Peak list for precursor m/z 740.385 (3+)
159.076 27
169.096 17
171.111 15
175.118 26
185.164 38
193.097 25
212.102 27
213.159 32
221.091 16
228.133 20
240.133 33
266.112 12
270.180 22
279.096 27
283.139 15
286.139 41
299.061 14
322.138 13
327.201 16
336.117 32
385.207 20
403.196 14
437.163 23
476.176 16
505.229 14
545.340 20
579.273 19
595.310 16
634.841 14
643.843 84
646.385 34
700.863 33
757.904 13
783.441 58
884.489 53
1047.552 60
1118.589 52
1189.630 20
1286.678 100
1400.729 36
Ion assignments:
b(2) 159.076
internal PA 169.096
internal GI 171.111
y(1) 175.118
internal IV-28 185.164
internal GY-28 193.097
internal NP 212.102
internal IV 213.159
internal GY 221.091
internal IN 228.133
internal PAA 240.133
internal GIV 270.180
internal YD 279.096
internal NPA 283.139
internal DGI 286.139
b(3) 322.138
internal VIN 327.201
internal GYD 336.117
internal DGIV 385.207
internal PAAY 403.196
b(4) 437.163
b(5)-18 476.176
y(5) 545.340
y(11)^2 595.310
y(12)-18^2 634.841
y(12)^2 643.843
y(6) 646.385
y(13)^2 700.863
y(7) 783.441
y(8) 884.489
y(9) 1047.552
y(10) 1118.589
y(11) 1189.630
y(12) 1286.678
y(13) 1400.729
First choice: TGYDGIVINPAAYTHTSVAIR
Certainty: 99%
PTMs: none | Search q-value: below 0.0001 | Source protein: 3-dehydroquinate dehydratase (aroQ, A0A0K2GD24) | Residues: 66-86 | Neutral mass: 2218.133 Da

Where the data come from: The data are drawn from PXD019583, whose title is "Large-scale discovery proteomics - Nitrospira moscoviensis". The analysed material came from Nitrospira moscoviensis. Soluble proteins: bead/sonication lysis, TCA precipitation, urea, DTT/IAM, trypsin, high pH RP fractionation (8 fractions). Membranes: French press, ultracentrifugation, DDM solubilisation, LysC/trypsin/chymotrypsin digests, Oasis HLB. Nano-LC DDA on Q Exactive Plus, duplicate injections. Sample details: run type: fraction series; strain: M-1; genome: NZ_CP011801.1; material: cells; medium: NOB mineral salts medium with nitrite; setting: membrane bioreactor, steady state; extract: soluble protein fraction, high pH reversed-phase fractionated; fraction: high pH fraction 8. Proteins were cut into peptides with trypsin.